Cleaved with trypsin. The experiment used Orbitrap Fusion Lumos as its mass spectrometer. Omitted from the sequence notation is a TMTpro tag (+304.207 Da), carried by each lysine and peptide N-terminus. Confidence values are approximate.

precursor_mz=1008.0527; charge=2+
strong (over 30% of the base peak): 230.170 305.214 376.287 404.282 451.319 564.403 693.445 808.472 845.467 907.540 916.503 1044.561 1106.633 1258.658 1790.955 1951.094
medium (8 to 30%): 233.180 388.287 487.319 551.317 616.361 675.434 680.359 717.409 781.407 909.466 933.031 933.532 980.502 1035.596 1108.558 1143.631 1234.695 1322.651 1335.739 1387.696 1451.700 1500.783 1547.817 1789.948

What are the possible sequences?
VM(ox)ETQAQVDELK, very strong, 99%

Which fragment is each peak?
ion	m/z
cleaved tag	305.214
a1	376.287
b1	404.282
y1	451.319
b2-CH4SO	487.319
b2	551.317
y2	564.403
b3-CH4SO	616.361
y3-H2O	675.434
b3	680.359
y3	693.445
b4-CH4SO	717.409
b4	781.407
y4	808.472
b5-CH4SO	845.467
y5	907.540
b5	909.466
b6-CH4SO	916.503
b6	980.502
y6	1035.596
b7-CH4SO	1044.561
y7	1106.633
b7	1108.558
b8-CH4SO	1143.631
y8	1234.695
b9-CH4SO	1258.658
b9	1322.651
y9	1335.739
b10-CH4SO	1387.696
b10	1451.700
b11-CH4SO	1500.783
y11-CH4SO	1547.817

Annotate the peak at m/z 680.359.
Identity of m/z 680.359: b3 - the first 3 residues (VME), charge 1+.